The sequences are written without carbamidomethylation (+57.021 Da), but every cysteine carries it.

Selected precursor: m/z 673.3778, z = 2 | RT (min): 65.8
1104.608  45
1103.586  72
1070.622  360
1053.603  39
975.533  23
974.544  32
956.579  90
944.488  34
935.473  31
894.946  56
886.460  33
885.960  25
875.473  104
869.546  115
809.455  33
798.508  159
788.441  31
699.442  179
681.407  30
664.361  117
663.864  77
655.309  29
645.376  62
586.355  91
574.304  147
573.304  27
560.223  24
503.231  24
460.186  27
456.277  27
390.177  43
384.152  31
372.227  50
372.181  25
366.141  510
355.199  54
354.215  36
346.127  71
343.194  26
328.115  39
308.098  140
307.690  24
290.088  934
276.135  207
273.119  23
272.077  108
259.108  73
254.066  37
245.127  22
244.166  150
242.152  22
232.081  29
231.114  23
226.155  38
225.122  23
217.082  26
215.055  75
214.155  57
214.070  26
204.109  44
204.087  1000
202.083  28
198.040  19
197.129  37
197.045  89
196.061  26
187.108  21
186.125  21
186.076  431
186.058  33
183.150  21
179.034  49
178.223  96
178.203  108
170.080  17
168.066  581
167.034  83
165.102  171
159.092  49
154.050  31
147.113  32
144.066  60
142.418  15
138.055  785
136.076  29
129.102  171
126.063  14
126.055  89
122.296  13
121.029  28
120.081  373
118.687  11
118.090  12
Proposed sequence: FQNSAVLTIQPK - very strong, 99%
Modifications: none; Formula: C61H100N16O18; Monoisotopic mass: 1344.7402 Da; Explained intensity: 24%; Cleavages seen: 9 of 11; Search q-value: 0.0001; Residues whose order the peaks leave open: F1-Q2, T8-I9
What each peak is:
ion	m/z
Imm-F	120.08
y(10)	1070.62
b(2)	276.14
y(6)	699.44
y(1)-H2O	129.10
y(7)	798.51
y(2)	244.17
y(8)	869.55
y(5)	586.36
y(9)	956.58
b(2)-NH3	259.11
y(3)-NH3	355.20
y(3)	372.23
b(3)	390.18
y(10)-NH3	1053.60
y(2)-H2O	226.16
y(3)-H2O	354.22
y(1)	147.11
b(4)-NH3	460.19
internal NSA	273.12

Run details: Sample: Macaca mulatta. Aged female rhesus monkeys received a cortical injury to the hand area of primary motor cortex and were given intravenous vehicle (PBS) or mesenchymal stromal cell-derived extracellular vesicles; brain tissue, CSF and plasma proteomes were profiled over time. These runs are depleted plasma collected 14 days after injury, before the second infusion, from six monkeys. High Select depletion of abundant plasma proteins, detergent-cocktail extraction, precipitation and on-pellet trypsin digestion (SEPOD); nano-LC on 65 cm CSH C18 column, 180 min gradient, Orbitrap Fusion Lumos DDA, 240k MS1, HCD MS2 in Orbitrap. Conditions of this sample: material: depleted plasma; health: cortical injury of primary motor cortex; time: 14 days after injury (before second infusion). Proteins were subjected to digestion with trypsin. Measured on Orbitrap Fusion Lumos (HCD).